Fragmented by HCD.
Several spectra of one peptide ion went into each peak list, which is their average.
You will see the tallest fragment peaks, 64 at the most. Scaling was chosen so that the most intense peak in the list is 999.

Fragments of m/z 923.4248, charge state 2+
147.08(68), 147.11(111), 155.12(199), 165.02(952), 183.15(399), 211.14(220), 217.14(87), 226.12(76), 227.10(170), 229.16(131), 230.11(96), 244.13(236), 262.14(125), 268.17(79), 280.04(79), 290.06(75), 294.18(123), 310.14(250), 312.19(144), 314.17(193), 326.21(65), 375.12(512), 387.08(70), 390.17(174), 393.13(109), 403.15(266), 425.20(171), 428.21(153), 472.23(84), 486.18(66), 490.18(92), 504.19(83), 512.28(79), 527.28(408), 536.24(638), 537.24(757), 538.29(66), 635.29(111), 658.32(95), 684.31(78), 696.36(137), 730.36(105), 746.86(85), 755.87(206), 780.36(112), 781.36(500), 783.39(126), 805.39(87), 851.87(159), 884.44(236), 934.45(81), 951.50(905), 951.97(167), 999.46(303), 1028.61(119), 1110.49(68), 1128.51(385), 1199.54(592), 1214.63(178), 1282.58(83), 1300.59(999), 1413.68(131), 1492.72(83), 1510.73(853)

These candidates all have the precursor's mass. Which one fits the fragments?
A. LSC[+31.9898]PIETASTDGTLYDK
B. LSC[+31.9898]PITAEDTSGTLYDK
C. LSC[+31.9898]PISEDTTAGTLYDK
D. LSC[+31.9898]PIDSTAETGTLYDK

Candidate B: LSC[+31.9898]PITAEDTSGTLYDK.

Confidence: 0.99
Identified fragments: {"147.11": "y1", "262.14": "y2", "425.20": "y3", "538.29": "y4", "696.36": "y6", "783.39": "y7", "884.44": "y8", "999.46": "y9", "1128.51": "y10", "1199.54": "y11", "1300.59": "y12", "1413.68": "y13", "1510.73": "y14", "755.87": "y14^2", "244.13": "y2-H2O", "1110.49": "y10-H2O", "1282.58": "y12-H2O", "1492.72": "y14-H2O", "746.86": "y14-H2O^2", "294.18": "PIT-H2O internal", "312.19": "PIT internal", "512.28": "PITAE internal"}